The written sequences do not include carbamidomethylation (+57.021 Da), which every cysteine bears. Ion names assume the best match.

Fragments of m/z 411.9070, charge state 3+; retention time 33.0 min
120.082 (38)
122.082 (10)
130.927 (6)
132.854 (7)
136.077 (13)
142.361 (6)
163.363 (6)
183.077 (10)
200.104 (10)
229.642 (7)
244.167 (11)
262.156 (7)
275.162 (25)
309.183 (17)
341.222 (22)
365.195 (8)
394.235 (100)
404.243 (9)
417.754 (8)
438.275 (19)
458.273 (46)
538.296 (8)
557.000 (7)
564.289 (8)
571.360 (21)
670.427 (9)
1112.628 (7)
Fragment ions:
y2+ +SR: 262.156
y4+ +PV: 458.273
y4++: 229.642
y5+ +L: 571.360
y6+ +V: 670.427
y7++ +H: 404.243
b2+ +AQ: 200.104
b5+ +INH: 564.289
b2-NH3+: 183.077
int INH: 365.195
Peptide call: AQINHVLPVSR
Match confidence: high
Modifications: none; Chemical formula: C54H92N18O15; Calculated mass: 1232.6990 Da; Precursor mass error: +0.2 ppm; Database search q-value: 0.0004; Precursor neutral mass: 1232.699 Da

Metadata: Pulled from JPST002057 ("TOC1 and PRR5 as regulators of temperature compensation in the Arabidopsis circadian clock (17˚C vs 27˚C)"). Source species: Arabidopsis thaliana. The peptides result from digestion with trypsin. The instrument was Orbitrap Exploris 480, and the fragmentation method was HCD.